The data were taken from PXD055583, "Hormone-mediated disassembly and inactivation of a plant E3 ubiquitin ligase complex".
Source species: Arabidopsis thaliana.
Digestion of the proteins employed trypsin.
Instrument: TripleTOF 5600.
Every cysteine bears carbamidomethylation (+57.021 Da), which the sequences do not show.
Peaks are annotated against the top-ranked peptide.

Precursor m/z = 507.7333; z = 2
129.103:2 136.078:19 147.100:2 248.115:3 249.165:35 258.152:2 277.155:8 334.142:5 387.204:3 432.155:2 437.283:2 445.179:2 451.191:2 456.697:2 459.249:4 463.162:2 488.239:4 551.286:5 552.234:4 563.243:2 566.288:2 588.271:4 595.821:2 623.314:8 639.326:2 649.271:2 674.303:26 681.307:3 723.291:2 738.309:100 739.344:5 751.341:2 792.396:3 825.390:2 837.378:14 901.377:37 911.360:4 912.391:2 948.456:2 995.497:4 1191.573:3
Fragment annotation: 738.309 = y6, 901.377 = y7, 249.165 = a2, 136.078 = Y immonium, 837.378 = y7-CH4SO, 277.155 = b2, 552.234 = y4, 488.239 = y4-CH4SO, 451.191 = y7++, 129.103 = y1-H2O, 258.152 = y2-H2O
Sequences that fit:
* LYGEM(+15.99)EEK - good, 85%
Mods: oxidation on M5
Molecular formula: C43H67N9O17S
Theoretical neutral mass: 1013.4376 Da
Matched intensity: 67%